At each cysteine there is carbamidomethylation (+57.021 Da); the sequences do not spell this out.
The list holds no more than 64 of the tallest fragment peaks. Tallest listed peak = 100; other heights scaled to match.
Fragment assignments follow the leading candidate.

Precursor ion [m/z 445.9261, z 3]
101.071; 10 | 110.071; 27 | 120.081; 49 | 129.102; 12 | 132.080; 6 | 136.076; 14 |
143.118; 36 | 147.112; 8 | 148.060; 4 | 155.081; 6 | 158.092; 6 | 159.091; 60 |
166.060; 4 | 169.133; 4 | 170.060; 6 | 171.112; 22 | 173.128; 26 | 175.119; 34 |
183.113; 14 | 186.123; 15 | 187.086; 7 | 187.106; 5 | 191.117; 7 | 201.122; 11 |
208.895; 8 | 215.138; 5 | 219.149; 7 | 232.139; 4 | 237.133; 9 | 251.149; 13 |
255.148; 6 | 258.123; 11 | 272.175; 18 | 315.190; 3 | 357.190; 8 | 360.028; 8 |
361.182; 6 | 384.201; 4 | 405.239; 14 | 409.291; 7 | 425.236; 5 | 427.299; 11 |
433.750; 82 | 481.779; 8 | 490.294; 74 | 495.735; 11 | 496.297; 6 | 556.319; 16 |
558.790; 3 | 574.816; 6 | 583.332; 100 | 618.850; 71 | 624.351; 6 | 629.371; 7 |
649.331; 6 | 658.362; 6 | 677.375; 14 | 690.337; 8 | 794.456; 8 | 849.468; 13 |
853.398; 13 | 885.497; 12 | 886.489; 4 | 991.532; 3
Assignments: 175.119 (y1+) | 556.319 (y6+) | 405.239 (y8++) | 433.750 (y9++) | 490.294 (y10++) | 583.332 (y11++) | 618.850 (y12++) | 171.112 (b2+) | 357.190 (b3+) | 624.351 (b6+) | 158.092 (y1-NH3+) | 849.468 (y9-NH3+) | 425.236 (y9-NH3++) | 481.779 (y10-NH3++) | 574.816 (y11-NH3++) | 143.118 (a2+) | 155.081 (GP internal) | 258.123 (AW internal) | 159.091 (imm W)
Candidate sequences: {"VAWIGPRPAAAAR": 0.99}
Chemical formula: C61H98N20O14; Theoretical neutral mass: 1334.7571 Da; Share of listed intensity explained: 57%; Backbone bonds with an ion: 8 of 12; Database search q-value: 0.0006; Source protein: DNA topoisomerase (ATP-hydrolyzing) (RAM_06580, A0A9R0U6Q3); Location: 782-794

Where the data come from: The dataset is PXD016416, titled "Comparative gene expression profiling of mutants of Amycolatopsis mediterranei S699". The sample material stems from Amycolatopsis mediterranei S699. Conditions of this sample: material: cells. Protease: trypsin. Note that the instrument was Q Exactive.